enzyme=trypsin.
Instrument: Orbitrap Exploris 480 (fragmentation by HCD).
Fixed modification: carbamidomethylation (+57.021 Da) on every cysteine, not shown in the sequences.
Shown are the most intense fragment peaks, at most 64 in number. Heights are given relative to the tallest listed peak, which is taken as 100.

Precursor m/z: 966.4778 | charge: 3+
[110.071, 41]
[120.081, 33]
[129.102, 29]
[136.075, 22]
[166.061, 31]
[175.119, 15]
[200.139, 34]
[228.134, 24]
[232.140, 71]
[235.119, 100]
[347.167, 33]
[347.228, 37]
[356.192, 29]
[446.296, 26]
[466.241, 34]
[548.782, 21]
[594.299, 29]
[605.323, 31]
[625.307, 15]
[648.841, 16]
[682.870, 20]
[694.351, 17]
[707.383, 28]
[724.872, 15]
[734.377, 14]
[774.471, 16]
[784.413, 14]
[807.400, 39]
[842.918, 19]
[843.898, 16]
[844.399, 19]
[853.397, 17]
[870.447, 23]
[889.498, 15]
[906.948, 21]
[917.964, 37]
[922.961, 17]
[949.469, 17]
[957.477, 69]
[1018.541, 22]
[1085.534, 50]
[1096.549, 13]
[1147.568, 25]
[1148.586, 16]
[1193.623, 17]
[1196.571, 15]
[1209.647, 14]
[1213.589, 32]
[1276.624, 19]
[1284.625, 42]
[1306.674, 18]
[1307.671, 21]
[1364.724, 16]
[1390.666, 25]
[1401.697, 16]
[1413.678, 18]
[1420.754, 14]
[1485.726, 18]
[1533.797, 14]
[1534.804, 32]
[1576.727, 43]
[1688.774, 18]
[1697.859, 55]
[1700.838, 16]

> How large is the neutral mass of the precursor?
A neutral mass of 2896.412 Da follows from (m/z − 1.00728) × 3.

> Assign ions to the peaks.
175.12 y1, 466.24 y4, 594.30 y5, 707.38 y6, 870.45 y7, 957.48 y8, 1085.53 y9, 1213.59 y10, 1284.63 y11, 1413.68 y12, 1688.77 y15, 1096.55 b9, 548.78 b9^2, 1209.65 b10, 605.32 b10^2, 648.84 b11^2, 807.40 b14^2, 842.92 b15^2, 906.95 b16^2, 1196.57 y10-NH3, 784.41 b7-H2O, 120.08 imm. F, 136.08 imm. Y

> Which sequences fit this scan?
KPGRFESFFLSSTEAQQSYLQGFSR
Conf.: 0.99